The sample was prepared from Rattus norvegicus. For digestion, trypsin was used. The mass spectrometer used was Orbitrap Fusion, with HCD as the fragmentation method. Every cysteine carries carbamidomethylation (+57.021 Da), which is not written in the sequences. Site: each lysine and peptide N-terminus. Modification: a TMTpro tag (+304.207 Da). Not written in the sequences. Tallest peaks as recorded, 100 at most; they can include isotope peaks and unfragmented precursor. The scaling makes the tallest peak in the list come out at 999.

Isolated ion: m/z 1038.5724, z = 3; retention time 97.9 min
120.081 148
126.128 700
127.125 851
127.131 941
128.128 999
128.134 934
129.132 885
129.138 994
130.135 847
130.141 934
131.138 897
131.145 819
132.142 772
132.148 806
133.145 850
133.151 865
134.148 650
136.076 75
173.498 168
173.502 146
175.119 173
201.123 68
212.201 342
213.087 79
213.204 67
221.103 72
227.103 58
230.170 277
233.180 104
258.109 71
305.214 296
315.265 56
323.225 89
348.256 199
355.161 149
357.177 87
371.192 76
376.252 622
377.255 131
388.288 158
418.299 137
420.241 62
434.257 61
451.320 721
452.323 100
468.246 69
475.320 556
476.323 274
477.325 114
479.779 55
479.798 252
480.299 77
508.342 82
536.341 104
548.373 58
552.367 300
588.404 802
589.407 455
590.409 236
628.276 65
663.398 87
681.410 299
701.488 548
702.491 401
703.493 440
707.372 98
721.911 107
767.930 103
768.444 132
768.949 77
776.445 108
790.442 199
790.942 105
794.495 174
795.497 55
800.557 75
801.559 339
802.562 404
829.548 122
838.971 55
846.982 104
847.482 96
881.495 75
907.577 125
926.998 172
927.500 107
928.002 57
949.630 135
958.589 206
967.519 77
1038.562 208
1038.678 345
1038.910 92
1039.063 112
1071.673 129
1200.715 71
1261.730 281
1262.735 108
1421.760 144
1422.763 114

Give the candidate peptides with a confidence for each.
AVIIQELENQHLCPEQILETK 0.99

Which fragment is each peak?
128.13 is reporter ion | 129.14 is reporter ion | 127.13 is reporter ion | 130.14 is reporter ion | 128.13 is reporter ion | 131.14 is reporter ion | 129.13 is reporter ion | 133.15 is reporter ion | 127.13 is reporter ion | 133.15 is reporter ion | 130.14 is reporter ion | 131.15 is reporter ion | 132.15 is reporter ion | 588.40 is b3 | 132.14 is reporter ion | 451.32 is y1 | 126.13 is reporter ion | 134.15 is reporter ion | 376.25 is b1 | 475.32 is b2 | 701.49 is b4 | 589.41 is b3 13C | 702.49 is b4 13C | 552.37 is y2 | 681.41 is y3 | 305.21 is cleaved tag | 1261.73 is y8 | 476.32 is b2 13C | 590.41 is b3 13C2 | 958.59 is b6 | 790.44 is b11^2+ | 348.26 is a1 | 794.50 is y4 | 927.00 is b13^2+ | 355.16 is internal PEQ | 1421.76 is y9 | 377.26 is b1 13C | 1071.67 is b7 | 907.58 is y5 | 829.55 is b5 | 1422.76 is y9 13C | 477.33 is b2 13C2 | 1262.74 is y8 13C | 927.50 is b13^2+ 13C | 790.94 is b11^2+ 13C | 846.98 is b12^2+ | 767.93 is y10^2+ | 452.32 is y1 13C | 847.48 is b12^2+ 13C | 663.40 is y3-18 | 357.18 is internal LEN | 371.19 is internal IQE | 1200.72 is b8 | 258.11 is internal QE | 468.25 is internal PEQI | 227.10 is internal PE | 928.00 is b13^2+ 13C2 | 795.50 is y4 13C

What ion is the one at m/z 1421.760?
m/z 1421.760 corresponds to y9, i.e. the last 9 residues (CPEQILETK), charge 1+.

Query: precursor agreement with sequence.
The calculated m/z is 1038.5769, so the error is -4.3 ppm.

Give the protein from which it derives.
Thrombospondin type-1 domain-containing protein 7A (Thsd7a, F1MA97), residues 1436 to 1456.

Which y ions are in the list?
y1, y2, y3, y4, y5, y8, y9 and y10.